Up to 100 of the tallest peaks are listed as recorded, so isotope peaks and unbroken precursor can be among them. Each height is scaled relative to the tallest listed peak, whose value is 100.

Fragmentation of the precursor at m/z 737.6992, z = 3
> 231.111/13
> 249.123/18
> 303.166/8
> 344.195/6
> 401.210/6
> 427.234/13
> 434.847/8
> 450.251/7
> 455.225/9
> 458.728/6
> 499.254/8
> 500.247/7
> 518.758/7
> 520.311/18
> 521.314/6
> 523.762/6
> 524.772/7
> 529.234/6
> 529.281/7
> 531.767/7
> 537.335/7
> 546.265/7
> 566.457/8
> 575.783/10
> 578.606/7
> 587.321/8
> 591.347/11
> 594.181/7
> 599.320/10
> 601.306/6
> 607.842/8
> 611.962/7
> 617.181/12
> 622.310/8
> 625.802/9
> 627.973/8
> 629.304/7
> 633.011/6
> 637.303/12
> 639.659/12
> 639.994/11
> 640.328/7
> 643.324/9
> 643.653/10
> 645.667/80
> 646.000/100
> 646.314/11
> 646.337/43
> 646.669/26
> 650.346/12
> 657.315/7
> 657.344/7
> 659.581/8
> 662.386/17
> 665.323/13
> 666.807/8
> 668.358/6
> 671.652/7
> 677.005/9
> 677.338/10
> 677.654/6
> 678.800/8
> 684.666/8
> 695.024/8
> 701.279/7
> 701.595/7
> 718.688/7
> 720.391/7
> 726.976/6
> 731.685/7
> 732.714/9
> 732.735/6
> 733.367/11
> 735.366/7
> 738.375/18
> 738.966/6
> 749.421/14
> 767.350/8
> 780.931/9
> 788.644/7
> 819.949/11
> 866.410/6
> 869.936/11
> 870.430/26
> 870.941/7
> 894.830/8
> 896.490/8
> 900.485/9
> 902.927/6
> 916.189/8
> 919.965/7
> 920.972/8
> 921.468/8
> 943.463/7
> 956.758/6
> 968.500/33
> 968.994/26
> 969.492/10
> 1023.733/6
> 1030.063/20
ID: EFPVFDKVDVNGDSAAPIYK
Probability correct: 90%
PTMs: none | Intensity explained: 34% | Source protein: Glutathione peroxidase (LOC101488996, A0A1S2YEV0) | Position in protein: 170-189 | Species: Cicer arietinum | Precursor neutral mass: 2210.076 Da | Termini: one end was not made by the enzyme | Order not shown by the fragments: E1-F2, P3-V4, F5-D13, P17-K20
What each peak is: a2 = 249.12 | b4-H2O = 455.23 | y4 = 520.31 | y4 M+1 = 521.31 | y5 = 591.35 | b11-NH3 2+ = 637.30 | y18 3+ = 645.67 | y18 3+ M+1 = 646.00 | y18 3+ M+2 = 646.34 | y18 3+ M+3 = 646.67 | y6 = 662.39 | b12-H2O 2+ = 665.32 | p-H2O 3+ = 731.69 | y7 = 749.42 | y16 2+ = 869.94

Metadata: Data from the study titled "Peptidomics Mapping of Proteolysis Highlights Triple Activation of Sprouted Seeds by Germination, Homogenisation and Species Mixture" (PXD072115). Data were collected on timsTOF Pro.